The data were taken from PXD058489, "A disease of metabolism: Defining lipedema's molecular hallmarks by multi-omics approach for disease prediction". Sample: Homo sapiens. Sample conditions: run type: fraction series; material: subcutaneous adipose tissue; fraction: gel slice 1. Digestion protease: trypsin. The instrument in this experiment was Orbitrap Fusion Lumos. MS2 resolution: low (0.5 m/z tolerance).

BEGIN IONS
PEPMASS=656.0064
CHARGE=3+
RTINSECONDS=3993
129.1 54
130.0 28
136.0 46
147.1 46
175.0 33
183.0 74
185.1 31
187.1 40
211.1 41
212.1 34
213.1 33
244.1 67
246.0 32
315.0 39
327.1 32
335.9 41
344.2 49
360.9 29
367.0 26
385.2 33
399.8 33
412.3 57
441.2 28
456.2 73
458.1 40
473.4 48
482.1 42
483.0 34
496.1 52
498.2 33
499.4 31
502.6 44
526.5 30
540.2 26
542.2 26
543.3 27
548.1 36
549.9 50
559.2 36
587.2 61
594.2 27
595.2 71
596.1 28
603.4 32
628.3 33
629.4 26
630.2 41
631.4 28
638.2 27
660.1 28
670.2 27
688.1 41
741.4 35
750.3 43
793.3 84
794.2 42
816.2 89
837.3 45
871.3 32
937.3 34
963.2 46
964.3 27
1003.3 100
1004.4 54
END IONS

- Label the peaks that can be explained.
  y1 +K = 147.1, y2 +V = 246.0, y4 +PI = 456.2, y5 +S = 543.3, y6 +S = 630.2, y7 +Y = 793.3, y9 +PL = 1003.3, y9++ = 502.6, b2 +RS = 244.1, b7 = 688.1, b8 +Q = 816.2, b9 +M(+15.99) = 963.2, b9++ = 482.1, b4-H2O = 441.2, b7-H2O = 670.2, b6 or b11++ = 587.2, immonium Y = 136.0, y7 isotope = 794.2, b9 isotope = 964.3, y9 isotope = 1004.4

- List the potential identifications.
  RSSQGATQM(+15.99)PLYSSPIVK
Certainty: 99%
Not ruled out: none

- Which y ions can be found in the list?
  y1, y2, y4, y5, y6, y7 and y9.

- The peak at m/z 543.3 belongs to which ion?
  The peak at m/z 543.3 is y5: the last 5 residues (SPIVK), charge 1+.

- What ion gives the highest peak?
  m/z 1003.3 is y9: the last 9 residues (PLYSSPIVK), charge 1+.